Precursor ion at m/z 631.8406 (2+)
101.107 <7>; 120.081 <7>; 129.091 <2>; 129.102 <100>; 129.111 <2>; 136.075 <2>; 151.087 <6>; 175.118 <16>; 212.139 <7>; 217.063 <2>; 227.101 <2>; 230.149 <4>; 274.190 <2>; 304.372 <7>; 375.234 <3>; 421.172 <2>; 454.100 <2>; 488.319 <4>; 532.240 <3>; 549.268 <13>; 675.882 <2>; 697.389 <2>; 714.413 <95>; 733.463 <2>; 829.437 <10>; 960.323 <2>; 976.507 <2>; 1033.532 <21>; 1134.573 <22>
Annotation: 175.118 y1+ +R, 274.190 y2+ +V, 375.234 y3+ +T, 488.319 y4+ +I, 714.413 y6+ +PE, 829.437 y7+ +D, 976.507 y8+ +F, 1033.532 y9+ +G, 1134.573 y10+ +T, 230.149 b2+ +KT, 549.268 b5+ +GFD, 697.389 y6-NH3+, 212.139 b2-H2O+, 532.240 b5-NH3+, 101.107 a1+, 227.101 internal-PE, 421.172 internal-TGFD, 120.081 F immonium
Best match: KTGFDPEITVR
Probability correct: 0.99
Theoretical neutral mass: 1261.6667 Da
Error: -0.0 ppm
Matched intensity: 63%
Cleavages seen: 9 of 10
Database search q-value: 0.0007
Observed mass: 1261.667 Da
Order not fixed by the main ion series: P6-E7

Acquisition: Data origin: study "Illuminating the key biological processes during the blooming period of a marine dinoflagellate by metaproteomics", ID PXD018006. The biological source of the sample is Prorocentrum donghaiense. Proteins were digested with trypsin. Spectra were recorded on Q Exactive HF using HCD fragmentation.